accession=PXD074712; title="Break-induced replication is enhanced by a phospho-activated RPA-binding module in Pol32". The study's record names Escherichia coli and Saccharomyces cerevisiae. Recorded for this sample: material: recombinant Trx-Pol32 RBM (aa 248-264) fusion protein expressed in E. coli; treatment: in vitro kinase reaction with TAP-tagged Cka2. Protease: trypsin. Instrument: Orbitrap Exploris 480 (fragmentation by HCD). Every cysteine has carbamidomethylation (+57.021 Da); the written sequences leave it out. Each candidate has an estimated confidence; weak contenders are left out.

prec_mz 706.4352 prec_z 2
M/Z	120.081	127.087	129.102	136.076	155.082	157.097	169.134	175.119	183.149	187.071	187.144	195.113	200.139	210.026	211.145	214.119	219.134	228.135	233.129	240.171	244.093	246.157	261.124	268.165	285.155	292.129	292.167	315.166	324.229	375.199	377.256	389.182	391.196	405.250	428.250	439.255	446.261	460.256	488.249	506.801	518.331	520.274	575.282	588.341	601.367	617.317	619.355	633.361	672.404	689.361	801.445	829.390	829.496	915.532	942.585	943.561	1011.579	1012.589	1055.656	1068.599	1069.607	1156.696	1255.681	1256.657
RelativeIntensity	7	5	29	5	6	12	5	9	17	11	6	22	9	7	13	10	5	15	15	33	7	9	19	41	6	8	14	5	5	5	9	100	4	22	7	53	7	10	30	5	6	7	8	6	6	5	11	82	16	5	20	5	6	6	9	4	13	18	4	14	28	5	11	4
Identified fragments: 175.119 -> y1 | 829.496 -> y7 | 942.585 -> y8 | 1055.656 -> y9 | 1156.696 -> y10 | 157.097 -> b2 | 1011.579 -> b10 | 129.102 -> a2
Candidate peptides:
* VGVTLLNQSVLLR 90%
Calculated monoisotopic mass: 1410.8558 Da | Intensity explained: 10% | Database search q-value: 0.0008 | Protein: L-lysine 2,3-aminomutase (epmB, P39280) | Species: Escherichia coli | Residues whose order the peaks leave open: V1-G2, N7-V10
Further peaks fit a co-eluting peptide: GVGEGPIEAIIEAR/2 at m/z 705.88, with 214.119 -> b3 | 246.157 -> y2 | 375.199 -> y3 | 601.367 -> y5 | 672.404 -> y6 | 801.445 -> y7 | 1068.599 -> y10